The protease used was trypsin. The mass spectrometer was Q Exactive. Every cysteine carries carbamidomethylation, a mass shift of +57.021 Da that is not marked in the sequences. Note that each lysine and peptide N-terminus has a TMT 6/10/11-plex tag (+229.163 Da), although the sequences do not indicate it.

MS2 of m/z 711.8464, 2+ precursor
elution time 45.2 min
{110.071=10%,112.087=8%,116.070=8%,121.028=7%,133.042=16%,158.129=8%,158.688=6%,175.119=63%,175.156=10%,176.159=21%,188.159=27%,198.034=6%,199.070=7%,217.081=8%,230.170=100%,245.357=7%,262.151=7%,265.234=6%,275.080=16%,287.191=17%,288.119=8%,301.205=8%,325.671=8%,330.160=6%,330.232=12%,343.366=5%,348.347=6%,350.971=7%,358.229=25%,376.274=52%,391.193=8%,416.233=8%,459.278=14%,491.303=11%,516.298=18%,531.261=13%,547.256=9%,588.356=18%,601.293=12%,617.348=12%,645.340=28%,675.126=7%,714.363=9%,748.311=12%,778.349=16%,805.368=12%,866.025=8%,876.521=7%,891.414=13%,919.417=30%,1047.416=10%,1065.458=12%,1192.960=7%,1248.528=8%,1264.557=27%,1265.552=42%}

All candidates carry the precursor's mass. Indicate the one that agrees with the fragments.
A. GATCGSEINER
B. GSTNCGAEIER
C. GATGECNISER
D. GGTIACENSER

Answer: C, GATGECNISER. Matched ions (b and y): 5 for A, 2 for B, 11 for C and 3 for D.

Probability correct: 0.99
Peak labels:
| m/z | ion |
|---|---|
| 112.087 | R-NH3 immonium |
| 133.042 | C(cam) immonium |
| 175.119 | y1 |
| 230.170 | whole tag |
| 287.191 | b1 |
| 288.119 | int(TGE) |
| 330.232 | a2 |
| 358.229 | b2 |
| 391.193 | y3 |
| 459.278 | b3 |
| 516.298 | b4 |
| 601.293 | y5-NH3 |
| 617.348 | a5 |
| 645.340 | b5 |
| 778.349 | y6 |
| 805.368 | b6 |
| 891.414 | a7 |
| 919.417 | b7 |
| 1065.458 | y9 |